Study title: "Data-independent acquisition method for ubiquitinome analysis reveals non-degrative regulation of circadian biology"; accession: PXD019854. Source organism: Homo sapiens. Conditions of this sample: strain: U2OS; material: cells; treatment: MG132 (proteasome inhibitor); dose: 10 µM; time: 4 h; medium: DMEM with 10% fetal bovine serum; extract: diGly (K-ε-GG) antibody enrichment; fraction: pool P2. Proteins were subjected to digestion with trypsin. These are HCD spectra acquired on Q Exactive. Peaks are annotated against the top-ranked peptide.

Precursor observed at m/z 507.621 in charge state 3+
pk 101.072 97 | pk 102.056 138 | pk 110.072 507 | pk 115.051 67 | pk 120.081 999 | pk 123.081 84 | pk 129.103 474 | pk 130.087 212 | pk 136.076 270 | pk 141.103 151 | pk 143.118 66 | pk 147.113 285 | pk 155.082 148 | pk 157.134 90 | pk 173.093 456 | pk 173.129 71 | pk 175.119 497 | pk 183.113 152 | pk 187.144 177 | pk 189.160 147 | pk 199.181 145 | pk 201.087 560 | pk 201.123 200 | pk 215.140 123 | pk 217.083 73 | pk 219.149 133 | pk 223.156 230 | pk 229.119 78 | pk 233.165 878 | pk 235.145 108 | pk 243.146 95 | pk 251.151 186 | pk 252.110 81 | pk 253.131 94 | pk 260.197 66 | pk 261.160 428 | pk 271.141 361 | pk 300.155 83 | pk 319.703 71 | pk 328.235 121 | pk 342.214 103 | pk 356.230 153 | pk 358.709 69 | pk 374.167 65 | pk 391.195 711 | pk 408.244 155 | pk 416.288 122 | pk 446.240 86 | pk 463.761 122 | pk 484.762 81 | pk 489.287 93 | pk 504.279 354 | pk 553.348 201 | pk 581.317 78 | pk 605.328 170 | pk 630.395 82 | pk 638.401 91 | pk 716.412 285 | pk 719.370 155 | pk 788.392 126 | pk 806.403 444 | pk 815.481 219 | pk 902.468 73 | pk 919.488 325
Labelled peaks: 175.119 [y1 +R], 391.195 [y3 +SE], 504.279 [y4 +I], 605.328 [y5 +T], 719.370 [y6 +N], 806.403 [y7 +S], 919.488 [y8 +I], 581.317 [y9++ +K(+114.04)], 261.160 [b2 +IF], 374.167 [y3-NH3], 788.392 [y7-H2O], 902.468 [y8-NH3], 233.165 [a2], 173.129 [int IS-CO], 183.113 [int IS-H2O], 187.144 [int TI-CO], 201.123 [int IS], 215.140 [int TI], 217.083 [int SE], 328.235 [int K(+114.04)I-CO], 342.214 [int VK(+114.04)], 356.230 [int K(+114.04)I], 489.287 [int FVK(+114.04)], 102.056 [immonium E], 120.081 [immonium F]
Plausible peptides: {"IFVK(+114.04)ISNTISER": "99%"}
Modifications: a diglycine remnant of ubiquitin on K4 | Matched intensity: 49% | Backbone bonds with an ion: 9 of 11 | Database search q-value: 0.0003 | Protein: Polyunsaturated fatty acid 5-lipoxygenase (ALOX5, P09917) | Species: Homo sapiens | Neutral mass: 1519.841 Da